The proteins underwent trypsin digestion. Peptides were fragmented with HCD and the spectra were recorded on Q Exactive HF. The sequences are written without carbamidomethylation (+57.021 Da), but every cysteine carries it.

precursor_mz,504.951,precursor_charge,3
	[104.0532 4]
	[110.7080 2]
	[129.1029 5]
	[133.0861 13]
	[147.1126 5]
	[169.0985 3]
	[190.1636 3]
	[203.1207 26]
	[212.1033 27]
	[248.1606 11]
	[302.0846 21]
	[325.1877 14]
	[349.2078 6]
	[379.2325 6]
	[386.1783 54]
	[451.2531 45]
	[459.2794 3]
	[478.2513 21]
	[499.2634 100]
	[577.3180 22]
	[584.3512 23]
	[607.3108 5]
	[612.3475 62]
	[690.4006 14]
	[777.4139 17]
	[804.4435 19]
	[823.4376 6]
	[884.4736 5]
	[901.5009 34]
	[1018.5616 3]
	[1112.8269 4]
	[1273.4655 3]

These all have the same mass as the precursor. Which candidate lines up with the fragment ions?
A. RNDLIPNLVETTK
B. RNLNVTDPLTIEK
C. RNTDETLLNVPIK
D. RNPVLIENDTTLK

The answer is A. The number of matched b and y ions is 13 for A, 1 for B, 1 for C and 2 for D.

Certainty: secure
Peaks accounted for: [(499.26, "b4"), (612.35, "b5"), (386.18, "b3"), (451.25, "y8^2"), (901.50, "y8"), (212.10, "int PN"), (584.35, "a5"), (577.32, "y5"), (478.25, "y4"), (804.44, "y7"), (325.19, "int IPN"), (690.40, "y6"), (248.16, "y2"), (349.21, "y3"), (823.44, "b7"), (884.47, "y8-NH3"), (129.10, "y1-H2O"), (147.11, "y1"), (1018.56, "b9-NH3")]